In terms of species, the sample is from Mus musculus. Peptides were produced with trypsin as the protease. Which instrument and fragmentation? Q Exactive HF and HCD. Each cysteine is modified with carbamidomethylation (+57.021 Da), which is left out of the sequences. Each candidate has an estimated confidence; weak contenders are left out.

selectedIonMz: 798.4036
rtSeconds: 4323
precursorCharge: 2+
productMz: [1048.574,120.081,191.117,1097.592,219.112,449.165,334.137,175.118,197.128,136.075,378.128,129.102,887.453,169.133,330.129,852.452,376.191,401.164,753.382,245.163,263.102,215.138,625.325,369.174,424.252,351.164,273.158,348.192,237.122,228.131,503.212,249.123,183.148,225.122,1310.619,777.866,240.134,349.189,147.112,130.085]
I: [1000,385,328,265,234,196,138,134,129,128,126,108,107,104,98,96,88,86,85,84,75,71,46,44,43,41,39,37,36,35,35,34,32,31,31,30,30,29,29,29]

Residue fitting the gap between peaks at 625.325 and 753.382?
Spacing 128.057 -> glutamine (Q), residue mass 128.059.

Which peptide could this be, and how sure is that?
AFDDVPVVQIYSSR (99%)

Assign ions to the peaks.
{"imm. F": 120.081, "imm. Y": 136.075, "int VP-CO": 169.133, "y1": 175.118, "a2": 191.117, "int VP": 197.128, "b2": 219.112, "int VQ": 228.131, "int FD": 263.102, "int DDV": 330.129, "b3": 334.137, "int FDD": 378.128, "int PVVQ": 424.252, "b4": 449.165, "y5": 625.325, "y6": 753.382, "y7": 852.452, "y9": 1048.574}

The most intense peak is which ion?
m/z 1048.574, ion y9, the last 9 residues (PVVQIYSSR), charge 1+.